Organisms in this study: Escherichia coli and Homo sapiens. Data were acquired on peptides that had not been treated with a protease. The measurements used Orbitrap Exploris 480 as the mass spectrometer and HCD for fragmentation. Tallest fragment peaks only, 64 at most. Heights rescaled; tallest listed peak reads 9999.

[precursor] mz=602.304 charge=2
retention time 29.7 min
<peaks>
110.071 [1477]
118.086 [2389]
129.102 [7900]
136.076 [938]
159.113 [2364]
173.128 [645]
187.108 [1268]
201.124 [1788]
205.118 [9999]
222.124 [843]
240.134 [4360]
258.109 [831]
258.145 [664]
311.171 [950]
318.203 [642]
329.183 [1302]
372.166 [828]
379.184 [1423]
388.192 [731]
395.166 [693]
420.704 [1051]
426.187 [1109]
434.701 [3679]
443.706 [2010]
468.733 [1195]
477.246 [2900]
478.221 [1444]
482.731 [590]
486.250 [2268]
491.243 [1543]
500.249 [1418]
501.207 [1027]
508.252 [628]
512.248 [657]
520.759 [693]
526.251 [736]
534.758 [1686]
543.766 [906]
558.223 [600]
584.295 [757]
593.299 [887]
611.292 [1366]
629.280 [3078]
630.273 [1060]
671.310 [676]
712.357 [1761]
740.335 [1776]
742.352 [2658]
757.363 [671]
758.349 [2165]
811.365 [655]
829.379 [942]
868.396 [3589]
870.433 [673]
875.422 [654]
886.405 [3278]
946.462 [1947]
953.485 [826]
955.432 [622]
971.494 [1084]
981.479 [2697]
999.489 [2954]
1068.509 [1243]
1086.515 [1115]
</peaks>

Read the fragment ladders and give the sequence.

Precursor record: m/z 602.304 | charge 2+ | neutral mass 1202.593 Da.

y ions read from the C-terminal end; the starting point is water plus a proton (19.018):
y1 118.086: +99.068 = V
y2 205.118: +87.032 = S
y3 318.203: +113.085 = L/I
y? 712.357: +394.154 = an unassigned stretch
y? 875.422: +163.065 = Y
y? 946.462: +71.040 = A
From: last y ion; to: whole peptide (MH+); difference: 257.14 = a gap consistent with E + K, or R + T

Take a proton (1.007) as the start and read the b series from the N-terminus:
b2 258.145: +257.138 = a gap consistent with E + K, or R + T
b3 329.183: +71.038 = A
b? 758.349: +429.166 = an unassigned stretch
b? 886.405: +128.056 = Q
b? 999.489: +113.084 = L/I
b? 1086.515: +87.026 = S
From the final b ion to the whole peptide (MH+ minus water): 99.08 = V

b 758.349 plus y 712.357 differs from the neutral mass plus two protons by 266.10 = a gap consistent with E + H

These steps get as far as {257.138}AY{266.10}QLSV, leaving the gaps open. Any L could be I.

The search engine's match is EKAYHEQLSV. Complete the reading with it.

The gap of 257.138 is EK, calculated 257.138.
The gap of 266.10 is HE, calculated 266.102.
Total: 1202.593 Da calculated, 1202.593 Da from the precursor.

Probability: 0.99
Interpreted peaks: 110.071 (immonium H) | 118.086 (y1) | 136.076 (immonium Y) | 173.128 (internal LS-CO) | 187.108 (y2-H2O) | 201.124 (internal LS) | 205.118 (y2) | 240.134 (b2-H2O) | 258.109 (internal EQ) | 258.145 (b2) | 311.171 (b3-H2O) | 318.203 (y3) | 329.183 (b3) | 372.166 (internal AYH) | 395.166 (internal HEQ) | 434.701 (b7-H2O(2+)) | 443.706 (b7(2+)) | 491.243 (b8-H2O(2+)) | 500.249 (b8(2+)) | 501.207 (internal AYHE) | 508.252 (internal HEQL) | 534.758 (b9-H2O(2+)) | 543.766 (b9(2+)) | 593.299 (prec-H2O(2+)) | 611.292 (b5-H2O) | 712.357 (y6) | 740.335 (b6-H2O) | 758.349 (b6) | 868.396 (b7-H2O) | 875.422 (y7) | 886.405 (b7) | 946.462 (y8) | 971.494 (a8) | 981.479 (b8-H2O) | 999.489 (b8) | 1068.509 (b9-H2O) | 1086.515 (b9)